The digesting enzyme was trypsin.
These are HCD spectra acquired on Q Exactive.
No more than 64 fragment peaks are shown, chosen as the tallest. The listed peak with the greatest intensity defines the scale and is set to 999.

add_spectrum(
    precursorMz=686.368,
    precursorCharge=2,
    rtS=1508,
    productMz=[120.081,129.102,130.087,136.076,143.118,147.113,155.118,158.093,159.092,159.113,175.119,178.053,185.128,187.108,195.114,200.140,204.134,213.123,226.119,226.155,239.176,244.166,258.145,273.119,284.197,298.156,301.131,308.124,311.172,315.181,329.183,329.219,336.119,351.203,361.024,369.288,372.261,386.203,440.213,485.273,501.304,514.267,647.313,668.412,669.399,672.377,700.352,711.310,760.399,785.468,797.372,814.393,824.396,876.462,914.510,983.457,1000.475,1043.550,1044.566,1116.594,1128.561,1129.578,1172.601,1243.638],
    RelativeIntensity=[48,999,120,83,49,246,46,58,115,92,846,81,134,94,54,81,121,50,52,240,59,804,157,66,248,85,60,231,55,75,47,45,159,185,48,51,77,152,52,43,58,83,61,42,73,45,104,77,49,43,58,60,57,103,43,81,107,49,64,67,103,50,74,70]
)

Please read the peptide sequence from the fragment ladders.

The uncharged mass of the precursor at m/z 686.368 (2+) is 1370.721 Da.

Reading from the C-terminal end, the y series starts at water plus a proton (19.018):
y1 147.113: +128.095 = K
y2 244.166: +97.053 = P
y3 372.261: +128.095 = K
y5 672.377: +300.116 = tentatively H + Y, or N + W, order unknown
y6 785.468: +113.091 = L/I
y7 914.510: +129.042 = E
y8 1043.550: +129.040 = E
y9 1172.601: +129.051 = E
y10 1243.638: +71.037 = A
From the last y ion to the intact peptide (MH+): 128.09 = K

b series | from N-terminus | start H+ (1.007):
b2 200.140: +199.133 = tentatively A + K, order unknown
b3 329.183: +129.043 = E
b? 700.352: +371.169 = a gap of unknown composition
b? 814.393: +114.041 = N
b? 1000.475: +186.082 = W
b? 1128.561: +128.086 = K
The gap from the last b ion to the whole peptide (MH+, less water) is 225.16, which corresponds to tentatively K + P, order unknown

So the match is KAEEELNWKPK, and its mass works out to 1370.719 Da. These steps cannot tell L from I.

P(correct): 99%
Annotation:
y(1)+: 147.113
y(2)+: 244.166
y(3)+: 372.261
y(5)+: 672.377
y(6)+: 785.468
y(7)+: 914.510
y(8)+: 1043.550
y(9)+: 1172.601
y(10)+: 1243.638
b(2)+: 200.140
b(3)+: 329.183
b(6)+: 700.352
b(7)+: 814.393
b(8)+: 1000.475
b(9)+: 1128.561
y(1)-H2O+: 129.102
y(1)-NH3+: 130.087
y(2)-H2O+: 226.155
b(3)-H2O+: 311.172
b(4)-H2O+: 440.213
b(7)-NH3+: 797.372
b(8)-NH3+: 983.457
imm. W: 159.092